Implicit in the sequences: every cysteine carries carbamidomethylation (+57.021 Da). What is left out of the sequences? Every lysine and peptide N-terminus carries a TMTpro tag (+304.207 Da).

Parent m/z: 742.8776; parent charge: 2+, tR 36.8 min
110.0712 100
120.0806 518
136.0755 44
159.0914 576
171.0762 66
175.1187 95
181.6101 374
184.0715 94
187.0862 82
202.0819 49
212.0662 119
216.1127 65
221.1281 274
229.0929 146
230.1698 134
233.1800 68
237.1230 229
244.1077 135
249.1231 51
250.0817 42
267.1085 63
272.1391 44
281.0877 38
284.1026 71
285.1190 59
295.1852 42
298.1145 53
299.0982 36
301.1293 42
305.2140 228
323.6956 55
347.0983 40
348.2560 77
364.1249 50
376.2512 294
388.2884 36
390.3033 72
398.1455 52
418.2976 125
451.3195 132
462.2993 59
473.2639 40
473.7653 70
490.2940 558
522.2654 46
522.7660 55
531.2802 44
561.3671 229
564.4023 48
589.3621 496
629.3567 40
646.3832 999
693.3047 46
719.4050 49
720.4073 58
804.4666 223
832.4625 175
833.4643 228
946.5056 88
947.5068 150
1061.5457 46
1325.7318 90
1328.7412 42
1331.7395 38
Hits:
1. ANVGWNNSTFA 99%
Molecular formula: C60[13C]7H98N16[15N]2O20; Precursor error: +1.8 ppm; Intensity explained: 65%; Bond coverage: 7 of 10; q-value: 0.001; Source protein: Macrophage migration inhibitory factor (MIF, P14174); Location: 105-115; Precursor neutral mass: 1483.741 Da; Termini: one end was not made by the enzyme
Fragment assignments: 120.0806 imm F | 159.0914 imm W | 184.0715 internal NS-18 | 202.0819 internal NS | 216.1127 internal GW-28 | 221.1281 internal TF-28 | 229.0929 internal NN | 237.1230 y2 | 244.1077 internal GW | 249.1231 internal TF | 301.1293 internal WN | 305.2140 intact tag | 348.2560 a1 | 376.2512 b1 | 462.2993 a2 | 473.2639 b2-17 | 490.2940 b2 | 561.3671 a3 | 589.3621 b3 | 629.3567 b4-17 | 646.3832 b4 | 804.4666 a5 | 832.4625 b5 | 946.5056 b6

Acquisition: The sample originates from Homo sapiens. Peptides were produced with trypsin as the protease. Note that the data were acquired on Orbitrap Eclipse with HCD fragmentation.